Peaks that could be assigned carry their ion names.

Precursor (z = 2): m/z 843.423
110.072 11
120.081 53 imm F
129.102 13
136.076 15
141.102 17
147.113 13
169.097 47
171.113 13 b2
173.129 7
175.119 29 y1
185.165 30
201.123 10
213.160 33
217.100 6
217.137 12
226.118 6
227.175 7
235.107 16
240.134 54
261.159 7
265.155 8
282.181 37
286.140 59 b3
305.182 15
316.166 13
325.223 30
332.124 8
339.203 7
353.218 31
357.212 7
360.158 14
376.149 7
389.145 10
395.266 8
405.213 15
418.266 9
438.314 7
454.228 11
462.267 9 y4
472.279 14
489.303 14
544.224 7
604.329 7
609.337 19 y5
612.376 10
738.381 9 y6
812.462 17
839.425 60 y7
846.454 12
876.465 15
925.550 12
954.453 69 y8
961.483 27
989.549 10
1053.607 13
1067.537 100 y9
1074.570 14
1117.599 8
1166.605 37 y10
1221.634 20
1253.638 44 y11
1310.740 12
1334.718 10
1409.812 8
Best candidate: LGDFSVIDTEFSSIR
ID confidence: secure, 99%
Modifications: none
Molecular formula: C75H116N18O26
Monoisotopic mass: 1684.8308 Da
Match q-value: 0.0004
Neutral mass: 1684.831 Da
Residues the ladder does not order: L1-G2, S12-I14

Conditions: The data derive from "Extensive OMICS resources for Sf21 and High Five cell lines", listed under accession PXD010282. The study covers Spodoptera frugiperda and Trichoplusia ni. Sample details: strain: Sf21; material: cells; extract: tryptic peptides, high pH reversed-phase prefractionated; method: MaxQuant Andromeda peak list, HCD FTMS. Peptides were produced with trypsin as the protease. Note that fragments of known charge are reported as if singly charged.